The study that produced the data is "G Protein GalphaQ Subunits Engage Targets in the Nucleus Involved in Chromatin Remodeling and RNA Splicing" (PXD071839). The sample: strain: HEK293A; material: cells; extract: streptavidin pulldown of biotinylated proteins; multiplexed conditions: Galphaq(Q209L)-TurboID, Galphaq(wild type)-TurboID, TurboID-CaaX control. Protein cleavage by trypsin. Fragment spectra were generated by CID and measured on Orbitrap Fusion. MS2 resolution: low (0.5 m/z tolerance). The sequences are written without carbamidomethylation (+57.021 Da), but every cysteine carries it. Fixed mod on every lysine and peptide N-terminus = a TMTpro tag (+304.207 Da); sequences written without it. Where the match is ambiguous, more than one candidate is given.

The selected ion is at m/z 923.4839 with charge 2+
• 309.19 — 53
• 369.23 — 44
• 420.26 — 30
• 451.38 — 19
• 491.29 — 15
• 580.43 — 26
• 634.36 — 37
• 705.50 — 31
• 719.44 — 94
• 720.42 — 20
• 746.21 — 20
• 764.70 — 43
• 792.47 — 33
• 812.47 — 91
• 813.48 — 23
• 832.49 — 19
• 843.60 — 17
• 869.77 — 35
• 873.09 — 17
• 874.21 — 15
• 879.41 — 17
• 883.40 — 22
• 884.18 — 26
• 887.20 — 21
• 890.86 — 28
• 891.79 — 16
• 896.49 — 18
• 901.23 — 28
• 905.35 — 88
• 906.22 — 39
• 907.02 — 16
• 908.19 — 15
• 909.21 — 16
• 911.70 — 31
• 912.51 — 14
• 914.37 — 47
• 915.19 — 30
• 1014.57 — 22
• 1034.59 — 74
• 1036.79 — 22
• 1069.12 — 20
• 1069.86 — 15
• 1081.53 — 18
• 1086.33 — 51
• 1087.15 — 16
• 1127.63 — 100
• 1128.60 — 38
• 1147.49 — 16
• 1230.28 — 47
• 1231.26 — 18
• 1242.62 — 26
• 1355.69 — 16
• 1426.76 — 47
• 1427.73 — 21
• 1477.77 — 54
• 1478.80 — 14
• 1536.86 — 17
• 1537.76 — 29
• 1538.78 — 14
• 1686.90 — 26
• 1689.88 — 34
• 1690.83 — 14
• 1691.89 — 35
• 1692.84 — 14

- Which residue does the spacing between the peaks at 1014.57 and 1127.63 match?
  The interval measures 113.06 and matches leucine or isoleucine (L/I), residue mass 113.08.

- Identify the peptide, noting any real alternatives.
  DALDLSDINSEPPR - near certain, 99%

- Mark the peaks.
  369.23: y3 +PPR, 812.47: y7, 1014.57: y9 +SD, 1127.63: y10 +L, 1242.62: y11 +D, 1355.69: y12 +L, 1426.76: y13 +A, 420.26: b1 +D, 491.29: b2 +A, 719.44: b4 +LD, 832.49: b5 +L, 1034.59: b7 +SD, 1477.77: b11, 914.37: prec-H2O(2+), 720.42: b4+i, 813.48: y7+i, 1128.60: y10+i, 1427.73: y13+i, 1478.80: b11+i

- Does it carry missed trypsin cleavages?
  There are none.